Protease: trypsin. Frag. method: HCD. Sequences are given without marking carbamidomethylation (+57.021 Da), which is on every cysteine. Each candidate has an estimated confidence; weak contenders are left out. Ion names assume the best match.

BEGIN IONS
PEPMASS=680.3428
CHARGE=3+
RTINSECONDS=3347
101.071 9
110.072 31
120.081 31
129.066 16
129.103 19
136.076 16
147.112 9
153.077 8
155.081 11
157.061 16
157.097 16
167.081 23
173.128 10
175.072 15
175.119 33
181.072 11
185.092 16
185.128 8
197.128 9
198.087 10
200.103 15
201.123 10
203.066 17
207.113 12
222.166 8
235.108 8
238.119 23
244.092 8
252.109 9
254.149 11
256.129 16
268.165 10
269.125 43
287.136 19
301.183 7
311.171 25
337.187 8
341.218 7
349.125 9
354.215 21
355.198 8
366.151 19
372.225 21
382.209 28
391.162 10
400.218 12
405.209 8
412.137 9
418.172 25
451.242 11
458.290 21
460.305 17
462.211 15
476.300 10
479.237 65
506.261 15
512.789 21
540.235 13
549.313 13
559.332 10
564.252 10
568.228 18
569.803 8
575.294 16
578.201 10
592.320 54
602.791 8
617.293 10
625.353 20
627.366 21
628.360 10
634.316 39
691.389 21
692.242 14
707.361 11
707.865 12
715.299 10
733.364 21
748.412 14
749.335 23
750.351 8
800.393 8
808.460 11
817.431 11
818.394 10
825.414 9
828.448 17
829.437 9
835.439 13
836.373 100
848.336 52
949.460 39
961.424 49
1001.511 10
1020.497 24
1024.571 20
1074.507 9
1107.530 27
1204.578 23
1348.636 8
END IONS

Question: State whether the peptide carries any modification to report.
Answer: Yes, this peptide has carbamylation on the N-terminus.

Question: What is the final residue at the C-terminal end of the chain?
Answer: Arginine, symbol R.

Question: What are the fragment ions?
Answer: 101.071 immonium Q, 110.072 immonium H, 129.103 VG-CO internal, 153.077 a1, 157.097 VG internal, 167.081 SP-H2O internal, 173.128 LS-CO internal, 175.072 SD-CO internal, 175.119 y1, 181.072 b1, 185.092 SP internal, 185.128 AL internal, 201.123 LS internal, 203.066 SD internal, 238.119 PSA-H2O internal, 244.092 DQ internal, 252.109 b2, 256.129 PSA internal, 287.136 y2-NH3, 341.218 NLL internal, 349.125 b3-NH3, 366.151 b3, 405.209 y3, 451.242 a4, 462.211 b4-NH3, 479.237 b4, 506.261 y4, 575.294 b5-NH3, 592.320 b5, 602.791 y11(2+), 617.293 y5-NH3, 634.316 y5, 691.389 b6, 748.412 b7, 749.335 y6, 817.431 b8-H2O, 835.439 b8, 836.373 y7, 949.460 y8, 1001.511 b10-H2O, 1020.497 y9, 1107.530 y10, 1204.578 y11, 1348.636 y13

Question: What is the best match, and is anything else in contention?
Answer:
  [+43.0058]-HANLLVGSPSALSDQTTER | almost certain, 99%

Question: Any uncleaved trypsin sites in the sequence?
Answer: Zero.

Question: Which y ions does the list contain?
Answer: y1, y3, y4, y5, y6, y7, y8, y9, y10, y11 and y13.

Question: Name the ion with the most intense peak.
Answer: Peak at m/z 836.373, assigned y7: the last 7 residues (SDQTTER), charge 1+.